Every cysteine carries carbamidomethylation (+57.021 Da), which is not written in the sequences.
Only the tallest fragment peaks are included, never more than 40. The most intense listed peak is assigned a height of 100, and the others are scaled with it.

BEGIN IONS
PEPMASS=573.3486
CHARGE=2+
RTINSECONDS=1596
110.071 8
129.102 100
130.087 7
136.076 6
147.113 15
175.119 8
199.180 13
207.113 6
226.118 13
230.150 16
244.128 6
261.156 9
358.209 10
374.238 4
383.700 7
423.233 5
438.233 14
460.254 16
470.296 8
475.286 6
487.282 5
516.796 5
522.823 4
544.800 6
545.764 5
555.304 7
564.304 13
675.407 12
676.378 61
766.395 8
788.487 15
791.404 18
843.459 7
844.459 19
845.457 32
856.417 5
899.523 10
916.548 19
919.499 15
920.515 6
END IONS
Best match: TKQLSLTINK
Probability: 99%
Other possibilities: nothing close
Molecular formula: C50H92N14O16 | Matched intensity: 43% | Residues whose order the peaks leave open: S5-L6
Peak assignments:
| m/z | ion |
|---|---|
| 147.113 | y1 |
| 261.156 | y2 |
| 374.238 | y3 |
| 475.286 | y4 |
| 675.407 | y6 |
| 788.487 | y7 |
| 916.548 | y8 |
| 522.823 | y9 2+ |
| 230.150 | b2 |
| 358.209 | b3 |
| 129.102 | y1-H2O |
| 130.087 | y1-NH3 |
| 244.128 | y2-NH3 |
| 899.523 | y8-NH3 |

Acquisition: Fragmentation | HCD. Source: synthetic peptides.